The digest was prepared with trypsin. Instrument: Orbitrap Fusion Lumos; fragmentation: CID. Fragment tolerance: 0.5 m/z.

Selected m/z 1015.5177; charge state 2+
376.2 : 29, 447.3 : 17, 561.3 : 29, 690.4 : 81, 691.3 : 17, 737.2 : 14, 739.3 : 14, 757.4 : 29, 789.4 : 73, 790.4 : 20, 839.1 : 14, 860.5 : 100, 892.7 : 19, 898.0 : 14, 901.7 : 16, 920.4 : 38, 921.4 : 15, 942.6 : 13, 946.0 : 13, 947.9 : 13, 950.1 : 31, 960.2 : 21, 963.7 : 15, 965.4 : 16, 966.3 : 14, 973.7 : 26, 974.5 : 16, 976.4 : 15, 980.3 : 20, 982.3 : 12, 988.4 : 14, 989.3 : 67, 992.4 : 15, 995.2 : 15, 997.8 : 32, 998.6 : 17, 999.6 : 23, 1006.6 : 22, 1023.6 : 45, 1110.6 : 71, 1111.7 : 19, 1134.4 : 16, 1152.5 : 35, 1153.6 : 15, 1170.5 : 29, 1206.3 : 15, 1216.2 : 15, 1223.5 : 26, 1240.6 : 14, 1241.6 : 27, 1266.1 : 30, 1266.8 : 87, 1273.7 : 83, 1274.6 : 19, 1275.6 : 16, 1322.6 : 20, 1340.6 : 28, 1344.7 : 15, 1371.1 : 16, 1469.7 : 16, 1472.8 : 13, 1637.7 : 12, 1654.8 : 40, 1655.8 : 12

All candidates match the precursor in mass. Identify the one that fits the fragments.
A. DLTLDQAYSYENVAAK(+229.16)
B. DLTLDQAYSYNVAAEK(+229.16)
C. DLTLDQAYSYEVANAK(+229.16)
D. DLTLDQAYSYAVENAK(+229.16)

D, i.e. DLTLDQAYSYAVENAK(+229.16). Matching the b and y ions to the spectrum gives 14 for A, 13 for B, 16 for C and 20 for D.

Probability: 0.99
Ion assignments:
860.5,y6+
1273.7,y9+
690.4,y4+
789.4,y5+
1110.6,y8+
1023.6,y7+
1654.8,b15+
920.4,b8+
1152.5,b10-H2O+
757.4,b7+
376.2,y1+
1170.5,b10+
561.3,y3+
1340.6,b12+
1241.6,b11+
1223.5,b11-H2O+
1006.6,parent-H2O++
790.4,y5+ isotope
1322.6,b12-H2O+
1111.7,y8+ isotope
1274.6,y9+ isotope
691.3,y4+ isotope
447.3,y2+
901.7,y14++
1469.7,b13+
921.4,b8+ isotope
1153.6,b10-H2O+ isotope
1344.7,y10+
739.3,b7-H2O+
1472.8,y11+
1637.7,b15-NH3+
1655.8,b15+ isotope